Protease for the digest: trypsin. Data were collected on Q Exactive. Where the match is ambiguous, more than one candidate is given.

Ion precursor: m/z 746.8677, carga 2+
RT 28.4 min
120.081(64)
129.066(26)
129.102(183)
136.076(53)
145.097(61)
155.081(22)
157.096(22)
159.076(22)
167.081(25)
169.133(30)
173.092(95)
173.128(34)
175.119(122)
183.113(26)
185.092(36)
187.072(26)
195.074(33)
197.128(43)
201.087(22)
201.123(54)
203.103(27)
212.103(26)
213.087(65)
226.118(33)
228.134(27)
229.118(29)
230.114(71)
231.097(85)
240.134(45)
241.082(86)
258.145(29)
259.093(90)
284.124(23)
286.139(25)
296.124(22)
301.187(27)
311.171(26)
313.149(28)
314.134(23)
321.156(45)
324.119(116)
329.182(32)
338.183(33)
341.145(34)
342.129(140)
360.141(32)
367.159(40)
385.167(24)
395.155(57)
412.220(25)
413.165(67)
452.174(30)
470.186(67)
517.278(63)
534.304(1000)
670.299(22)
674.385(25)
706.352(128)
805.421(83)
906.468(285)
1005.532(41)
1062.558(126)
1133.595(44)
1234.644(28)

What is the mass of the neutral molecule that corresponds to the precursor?
A neutral mass of 1491.721 Da follows from (m/z − 1.00728) × 2.

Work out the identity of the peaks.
{"129.066": "internal-AG", "129.102": "internal-GV-CO", "136.076": "Y immonium", "145.097": "internal-TA-CO", "155.081": "internal-TA-H2O", "157.096": "internal-GV", "169.133": "internal-PV-CO", "173.092": "internal-TA", "173.128": "internal-VT-CO", "175.119": "y1+", "183.113": "internal-VT-H2O", "185.092": "internal-DP-CO", "197.128": "internal-PV", "201.123": "internal-VT", "212.103": "internal-TAG-H2O", "213.087": "internal-DP", "228.134": "internal-AGV", "230.114": "internal-TAG", "231.097": "a2+", "240.134": "internal-GVT-H2O", "241.082": "b2-H2O+", "258.145": "internal-GVT", "259.093": "b2+", "321.156": "y2-NH3+", "329.182": "internal-TAGV", "338.183": "y2+", "342.129": "b3-H2O+", "360.141": "b3+", "413.165": "b4-H2O+", "470.186": "b5-H2O+", "517.278": "y4-NH3+", "534.304": "y4+", "670.299": "b7-H2O+", "706.352": "y6+", "805.421": "y7+", "906.468": "y8+", "1005.532": "y9+", "1062.558": "y10+", "1133.595": "y11+", "1234.644": "y12+"}

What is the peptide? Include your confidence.
EETAGVTVGDPVYR
Estimated probability: 99%

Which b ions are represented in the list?
b2 and b3.

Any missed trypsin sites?
None.